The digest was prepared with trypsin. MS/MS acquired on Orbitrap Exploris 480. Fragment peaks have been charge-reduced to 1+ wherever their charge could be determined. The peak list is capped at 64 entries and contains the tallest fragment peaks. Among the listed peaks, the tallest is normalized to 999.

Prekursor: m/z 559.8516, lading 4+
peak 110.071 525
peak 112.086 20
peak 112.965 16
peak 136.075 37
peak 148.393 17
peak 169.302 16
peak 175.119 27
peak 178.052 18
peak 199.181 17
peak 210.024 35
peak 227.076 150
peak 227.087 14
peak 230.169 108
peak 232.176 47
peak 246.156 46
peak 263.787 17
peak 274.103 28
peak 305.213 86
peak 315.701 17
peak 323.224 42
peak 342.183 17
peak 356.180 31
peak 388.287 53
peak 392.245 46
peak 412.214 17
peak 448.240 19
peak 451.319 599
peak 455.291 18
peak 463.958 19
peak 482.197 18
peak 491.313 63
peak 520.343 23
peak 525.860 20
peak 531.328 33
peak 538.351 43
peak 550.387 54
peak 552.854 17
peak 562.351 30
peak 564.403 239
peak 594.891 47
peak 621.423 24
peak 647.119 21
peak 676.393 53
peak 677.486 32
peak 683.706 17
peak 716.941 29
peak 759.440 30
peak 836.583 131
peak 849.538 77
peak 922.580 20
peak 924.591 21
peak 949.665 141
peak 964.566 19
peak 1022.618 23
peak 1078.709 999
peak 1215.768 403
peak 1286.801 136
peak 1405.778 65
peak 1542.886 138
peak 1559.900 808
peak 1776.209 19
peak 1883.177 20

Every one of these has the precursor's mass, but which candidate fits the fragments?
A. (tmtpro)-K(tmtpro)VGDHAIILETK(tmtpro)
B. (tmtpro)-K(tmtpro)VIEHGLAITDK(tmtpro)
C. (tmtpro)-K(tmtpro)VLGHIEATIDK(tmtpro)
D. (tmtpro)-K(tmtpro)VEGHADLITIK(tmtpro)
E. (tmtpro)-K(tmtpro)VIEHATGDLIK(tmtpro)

Selected: E, (tmtpro)-K(tmtpro)VIEHATGDLIK(tmtpro). Count of matched b and y ions: 3 for A, 5 for B, 3 for C, 3 for D and 10 for E.

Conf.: 0.99
Labelled peaks:
imm H 110.071
internal TGD 274.103
intact tag 305.213
y1 451.319
y2 564.403
y3 677.486
b2 836.583
y5 849.538
b3 949.665
b4 1078.709
b5 1215.768
b6 1286.801
b9-NH3 1542.886
b9 1559.900